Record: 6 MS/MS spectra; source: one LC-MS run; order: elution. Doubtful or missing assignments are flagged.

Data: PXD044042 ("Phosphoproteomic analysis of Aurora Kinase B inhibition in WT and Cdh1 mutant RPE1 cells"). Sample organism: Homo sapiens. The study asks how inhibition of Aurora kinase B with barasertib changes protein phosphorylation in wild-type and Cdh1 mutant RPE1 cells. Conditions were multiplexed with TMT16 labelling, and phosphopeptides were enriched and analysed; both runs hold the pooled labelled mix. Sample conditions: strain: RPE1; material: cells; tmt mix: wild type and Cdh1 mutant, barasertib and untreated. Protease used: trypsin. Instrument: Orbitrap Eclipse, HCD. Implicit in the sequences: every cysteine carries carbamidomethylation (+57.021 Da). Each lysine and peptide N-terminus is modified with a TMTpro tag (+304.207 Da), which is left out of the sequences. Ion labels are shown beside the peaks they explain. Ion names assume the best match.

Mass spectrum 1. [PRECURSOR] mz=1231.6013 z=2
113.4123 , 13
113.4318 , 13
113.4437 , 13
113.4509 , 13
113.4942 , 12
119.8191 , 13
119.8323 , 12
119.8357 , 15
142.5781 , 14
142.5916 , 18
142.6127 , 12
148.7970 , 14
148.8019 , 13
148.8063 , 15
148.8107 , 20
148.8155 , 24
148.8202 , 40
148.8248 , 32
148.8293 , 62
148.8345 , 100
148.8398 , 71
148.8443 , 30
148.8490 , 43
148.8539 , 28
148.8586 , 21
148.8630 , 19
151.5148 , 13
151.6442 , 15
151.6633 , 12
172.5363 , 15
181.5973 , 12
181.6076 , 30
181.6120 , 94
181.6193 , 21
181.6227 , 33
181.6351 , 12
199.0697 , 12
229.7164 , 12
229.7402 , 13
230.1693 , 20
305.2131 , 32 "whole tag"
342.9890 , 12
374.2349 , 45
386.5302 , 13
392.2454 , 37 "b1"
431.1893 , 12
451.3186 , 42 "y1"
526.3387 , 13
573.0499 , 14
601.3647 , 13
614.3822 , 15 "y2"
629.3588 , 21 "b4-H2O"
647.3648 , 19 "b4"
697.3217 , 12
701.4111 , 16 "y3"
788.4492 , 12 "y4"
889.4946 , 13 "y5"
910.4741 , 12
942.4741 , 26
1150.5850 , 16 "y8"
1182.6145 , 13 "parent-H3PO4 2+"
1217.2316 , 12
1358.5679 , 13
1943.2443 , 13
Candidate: SPSAPAAT[Phospho]SSASSSTSSYK, low / SPSAPAATS[Phospho]SASSSTSSYK, very low / SPSAPAATSS[Phospho]ASSSTSSYK, very low

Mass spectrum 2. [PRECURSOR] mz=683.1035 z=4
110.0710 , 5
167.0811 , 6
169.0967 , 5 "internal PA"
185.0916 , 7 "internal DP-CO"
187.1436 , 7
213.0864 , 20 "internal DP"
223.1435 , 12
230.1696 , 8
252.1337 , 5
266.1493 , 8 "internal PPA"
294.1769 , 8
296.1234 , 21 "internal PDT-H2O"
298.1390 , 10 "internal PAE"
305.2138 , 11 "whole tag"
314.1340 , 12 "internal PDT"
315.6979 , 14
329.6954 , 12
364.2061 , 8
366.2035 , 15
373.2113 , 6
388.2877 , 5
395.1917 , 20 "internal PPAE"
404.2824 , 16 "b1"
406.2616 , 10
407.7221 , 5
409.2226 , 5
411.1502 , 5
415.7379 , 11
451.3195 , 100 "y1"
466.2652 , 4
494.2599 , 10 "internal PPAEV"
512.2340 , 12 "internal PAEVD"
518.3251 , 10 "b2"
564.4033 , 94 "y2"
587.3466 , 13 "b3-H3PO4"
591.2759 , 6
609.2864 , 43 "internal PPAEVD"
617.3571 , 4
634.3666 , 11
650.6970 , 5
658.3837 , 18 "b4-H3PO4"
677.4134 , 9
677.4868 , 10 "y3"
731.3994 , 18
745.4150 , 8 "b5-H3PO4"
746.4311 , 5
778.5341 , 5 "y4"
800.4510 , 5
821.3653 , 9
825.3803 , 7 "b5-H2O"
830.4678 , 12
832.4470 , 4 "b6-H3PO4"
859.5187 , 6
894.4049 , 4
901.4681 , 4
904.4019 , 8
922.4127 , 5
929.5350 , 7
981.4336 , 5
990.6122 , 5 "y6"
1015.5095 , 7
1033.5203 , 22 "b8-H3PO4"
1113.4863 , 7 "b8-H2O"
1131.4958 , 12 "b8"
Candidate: VNS[Phospho]ASSSNPPAEVDPDTILK, very high
Calculated mass: 2728.3818 Da; Intensity explained: 64%; Source protein: Polymerase delta-interacting protein 3 (POLDIP3, Q9BY77); Position in protein: 381-400

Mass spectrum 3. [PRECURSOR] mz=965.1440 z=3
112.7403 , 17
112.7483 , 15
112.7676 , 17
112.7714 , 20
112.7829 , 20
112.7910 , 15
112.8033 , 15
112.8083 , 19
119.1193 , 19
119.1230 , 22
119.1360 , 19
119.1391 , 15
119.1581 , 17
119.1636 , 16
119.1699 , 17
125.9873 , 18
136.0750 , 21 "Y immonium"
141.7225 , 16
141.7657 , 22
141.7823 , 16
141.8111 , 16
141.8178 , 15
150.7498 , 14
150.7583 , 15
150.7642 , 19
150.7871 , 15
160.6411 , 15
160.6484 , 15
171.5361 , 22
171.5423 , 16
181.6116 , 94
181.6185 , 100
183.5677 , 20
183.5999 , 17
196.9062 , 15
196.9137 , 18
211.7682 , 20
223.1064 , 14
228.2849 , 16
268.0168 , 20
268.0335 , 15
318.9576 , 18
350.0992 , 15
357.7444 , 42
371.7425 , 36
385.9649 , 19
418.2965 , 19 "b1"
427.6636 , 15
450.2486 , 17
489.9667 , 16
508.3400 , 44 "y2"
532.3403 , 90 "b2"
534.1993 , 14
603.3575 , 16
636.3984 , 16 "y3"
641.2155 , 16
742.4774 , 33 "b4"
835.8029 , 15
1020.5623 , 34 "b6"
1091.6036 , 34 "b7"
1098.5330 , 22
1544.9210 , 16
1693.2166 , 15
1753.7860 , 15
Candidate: INPIYDALSYSS[Phospho]PSDSYQGK, very low / INPIYDALSYSSPSDS[Phospho]YQGK, very low / INPIYDALS[Phospho]YSSPSDSYQGK, very low / INPIYDALSYSSPSDSY[Phospho]QGK, very low

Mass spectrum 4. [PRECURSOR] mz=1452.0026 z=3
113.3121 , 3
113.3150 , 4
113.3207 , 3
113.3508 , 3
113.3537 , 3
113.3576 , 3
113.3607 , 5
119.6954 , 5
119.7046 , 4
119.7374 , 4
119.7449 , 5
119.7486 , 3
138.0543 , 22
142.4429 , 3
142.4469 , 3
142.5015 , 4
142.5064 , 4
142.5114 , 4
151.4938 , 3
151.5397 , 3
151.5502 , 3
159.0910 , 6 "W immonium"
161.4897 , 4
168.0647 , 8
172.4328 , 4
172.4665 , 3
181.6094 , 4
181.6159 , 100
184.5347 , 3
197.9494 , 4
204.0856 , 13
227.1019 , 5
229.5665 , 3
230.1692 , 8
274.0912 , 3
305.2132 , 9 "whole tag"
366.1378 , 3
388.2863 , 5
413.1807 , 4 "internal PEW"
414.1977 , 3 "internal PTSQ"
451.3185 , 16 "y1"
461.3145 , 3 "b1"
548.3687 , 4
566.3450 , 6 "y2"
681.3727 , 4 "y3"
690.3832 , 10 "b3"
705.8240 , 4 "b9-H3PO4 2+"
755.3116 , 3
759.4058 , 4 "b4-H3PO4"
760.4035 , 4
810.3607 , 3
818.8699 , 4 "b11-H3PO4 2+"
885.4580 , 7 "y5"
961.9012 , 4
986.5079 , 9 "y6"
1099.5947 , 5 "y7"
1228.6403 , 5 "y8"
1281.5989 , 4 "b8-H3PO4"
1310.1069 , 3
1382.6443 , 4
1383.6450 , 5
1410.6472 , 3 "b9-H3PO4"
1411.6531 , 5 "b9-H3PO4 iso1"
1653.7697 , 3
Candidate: RNDS[Phospho]YTEEEPEWFSAGPTSQSETIELTGFDDK, low / RNDSYT[Phospho]EEEPEWFSAGPTSQSETIELTGFDDK, very low
Source protein: Eukaryotic translation initiation factor 4E transporter (EIF4ENIF1, Q9NRA8); Position in protein: 210-241

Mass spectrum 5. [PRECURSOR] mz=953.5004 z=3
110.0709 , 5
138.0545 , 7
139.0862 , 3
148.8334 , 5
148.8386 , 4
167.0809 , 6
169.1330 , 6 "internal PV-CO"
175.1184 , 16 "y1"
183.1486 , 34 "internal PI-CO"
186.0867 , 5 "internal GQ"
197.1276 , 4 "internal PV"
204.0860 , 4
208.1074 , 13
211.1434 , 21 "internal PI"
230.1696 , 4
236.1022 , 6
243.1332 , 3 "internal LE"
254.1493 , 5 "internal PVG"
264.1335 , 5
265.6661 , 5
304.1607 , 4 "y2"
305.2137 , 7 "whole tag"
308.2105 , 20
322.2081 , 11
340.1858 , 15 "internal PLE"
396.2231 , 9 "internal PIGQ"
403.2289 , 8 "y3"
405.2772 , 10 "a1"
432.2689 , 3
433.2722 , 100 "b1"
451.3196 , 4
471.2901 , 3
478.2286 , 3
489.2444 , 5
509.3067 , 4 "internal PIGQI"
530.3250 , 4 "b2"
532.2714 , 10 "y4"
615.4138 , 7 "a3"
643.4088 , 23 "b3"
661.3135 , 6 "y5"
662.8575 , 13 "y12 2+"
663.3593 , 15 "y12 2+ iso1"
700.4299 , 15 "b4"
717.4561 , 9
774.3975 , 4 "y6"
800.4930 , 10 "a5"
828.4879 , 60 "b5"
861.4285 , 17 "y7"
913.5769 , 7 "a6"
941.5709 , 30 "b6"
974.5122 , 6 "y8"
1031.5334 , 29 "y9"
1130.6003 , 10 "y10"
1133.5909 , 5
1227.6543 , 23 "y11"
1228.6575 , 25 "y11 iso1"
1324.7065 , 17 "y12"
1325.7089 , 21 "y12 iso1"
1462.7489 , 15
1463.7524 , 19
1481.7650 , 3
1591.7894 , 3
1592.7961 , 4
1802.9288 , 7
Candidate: QPIGQIPLESS[Phospho]PPVGLSIEEVER, high / QPIGQIPLES[Phospho]SPPVGLSIEEVER, very low
Calculated mass: 2857.4799 Da; Intensity explained: 77%; Source protein: Protocadherin Fat 4 (FAT4, Q6V0I7); Position in protein: 4772-4794

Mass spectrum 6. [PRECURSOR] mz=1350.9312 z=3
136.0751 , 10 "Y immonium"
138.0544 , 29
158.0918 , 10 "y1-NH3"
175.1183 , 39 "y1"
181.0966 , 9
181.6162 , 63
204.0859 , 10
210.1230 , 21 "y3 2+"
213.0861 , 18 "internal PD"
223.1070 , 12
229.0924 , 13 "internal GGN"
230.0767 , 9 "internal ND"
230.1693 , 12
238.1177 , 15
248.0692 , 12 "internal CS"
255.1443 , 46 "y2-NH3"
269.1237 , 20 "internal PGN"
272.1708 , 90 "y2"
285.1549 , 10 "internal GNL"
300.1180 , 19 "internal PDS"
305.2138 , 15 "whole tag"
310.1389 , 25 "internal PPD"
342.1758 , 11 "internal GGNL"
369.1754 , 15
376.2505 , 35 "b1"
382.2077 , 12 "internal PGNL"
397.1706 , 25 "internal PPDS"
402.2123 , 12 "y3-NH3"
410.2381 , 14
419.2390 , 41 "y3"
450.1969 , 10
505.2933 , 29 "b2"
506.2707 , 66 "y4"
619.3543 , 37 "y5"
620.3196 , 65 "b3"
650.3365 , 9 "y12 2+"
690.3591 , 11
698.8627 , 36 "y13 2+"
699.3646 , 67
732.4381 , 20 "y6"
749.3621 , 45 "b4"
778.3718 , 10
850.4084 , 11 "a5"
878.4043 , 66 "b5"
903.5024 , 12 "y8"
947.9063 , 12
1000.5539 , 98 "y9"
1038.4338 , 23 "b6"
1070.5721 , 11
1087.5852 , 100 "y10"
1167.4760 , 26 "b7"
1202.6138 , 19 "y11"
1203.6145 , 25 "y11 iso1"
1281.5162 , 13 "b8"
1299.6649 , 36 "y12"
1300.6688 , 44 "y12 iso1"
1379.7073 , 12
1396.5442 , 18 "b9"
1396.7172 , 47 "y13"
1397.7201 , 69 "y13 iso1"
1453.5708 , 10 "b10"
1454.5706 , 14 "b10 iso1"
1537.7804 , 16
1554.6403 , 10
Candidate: AEDEECENDGVGGNLLCSYGT[Phospho]PPDSPGNLLSFPR, low / AEDEECENDGVGGNLLCS[Phospho]YGTPPDSPGNLLSFPR, low
Source protein: Phosphatidylinositol 5-phosphate 4-kinase type-2 beta (PIP4K2B, P78356); Position in protein: 302-335